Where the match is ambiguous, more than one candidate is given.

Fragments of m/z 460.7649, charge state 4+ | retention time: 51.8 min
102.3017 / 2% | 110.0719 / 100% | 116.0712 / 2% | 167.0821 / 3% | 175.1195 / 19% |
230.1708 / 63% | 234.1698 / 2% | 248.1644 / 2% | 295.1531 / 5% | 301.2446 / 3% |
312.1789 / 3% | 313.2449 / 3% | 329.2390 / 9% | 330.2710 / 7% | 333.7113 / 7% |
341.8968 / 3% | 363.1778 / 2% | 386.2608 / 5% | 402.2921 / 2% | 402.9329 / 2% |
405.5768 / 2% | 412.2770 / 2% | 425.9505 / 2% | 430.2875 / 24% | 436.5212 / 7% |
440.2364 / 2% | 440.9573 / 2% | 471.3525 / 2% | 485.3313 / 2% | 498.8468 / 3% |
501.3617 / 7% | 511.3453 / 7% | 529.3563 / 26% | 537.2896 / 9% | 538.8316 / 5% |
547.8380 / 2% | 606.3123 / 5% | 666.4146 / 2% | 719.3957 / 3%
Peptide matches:
1. (+229.16)-VTVHK(+229.16)IS(+79.97)PQHR 99%
Elemental formula: C73[13C]8H137N22[15N]2O22P
Calculated monoisotopic mass: 1839.0286 Da
Error: +1.0 ppm
Matched intensity: 87%
Bond coverage: 9 of 10
Protein: Regulator of microtubule dynamics protein 2 (Rmdn2, Q8BSE0)
Location: 115-125
Species: Mus musculus
Marked peaks:
ion	m/z
immonium H	110.0719
y1	175.1195
tag ion	230.1708
y2-NH3	295.1531
a1	301.2446
y2	312.1789
b1	329.2390
b4++	333.7113
b5+++	341.8968
int(PQH)	363.1778
a2	402.2921
b2-H2O	412.2770
b2	430.2875
y3	440.2364
int(K(+229.16)I)	471.3525
a3	501.3617
b3-H2O	511.3453
b3	529.3563
y4	537.2896
y7-H3PO4++	538.8316
y5-H3PO4	606.3123
b4	666.4146
y6-H3PO4	719.3957

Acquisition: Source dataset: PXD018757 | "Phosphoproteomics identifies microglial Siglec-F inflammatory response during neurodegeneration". Organism: Mus musculus. Experimental condition: method: TMT labelled, phosphopeptide enrichment, LC-MS/MS. For digestion, trypsin was used. The data were collected using HCD fragmentation.